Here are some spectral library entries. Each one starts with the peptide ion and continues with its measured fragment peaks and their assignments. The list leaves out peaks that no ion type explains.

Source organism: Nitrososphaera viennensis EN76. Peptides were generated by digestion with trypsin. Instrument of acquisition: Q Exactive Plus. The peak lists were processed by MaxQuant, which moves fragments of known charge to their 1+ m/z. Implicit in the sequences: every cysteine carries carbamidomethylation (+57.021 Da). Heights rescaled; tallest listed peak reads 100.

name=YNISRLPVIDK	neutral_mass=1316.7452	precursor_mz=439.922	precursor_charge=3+
peak|ProductMz|Abund|assignment
1|129.102|14|y1-18
2|130.086|10|y1-17
3|136.076|100|Imm-Y
4|147.113|18|y1
5|169.133|1|PV-28 internal
6|197.129|2|PV internal
7|244.128|2|y2-18
8|250.119|1|a2
9|261.087|4|b2-17
10|262.140|18|y2
11|278.113|9|b2
12|375.223|9|y3
13|464.284|5|y8^2
14|571.347|3|y5
15|617.297|2|b5-17
16|1040.648|9|y9
17|1137.658|2|y10-17
18|1154.687|6|y10
END
Posterior probability: 99%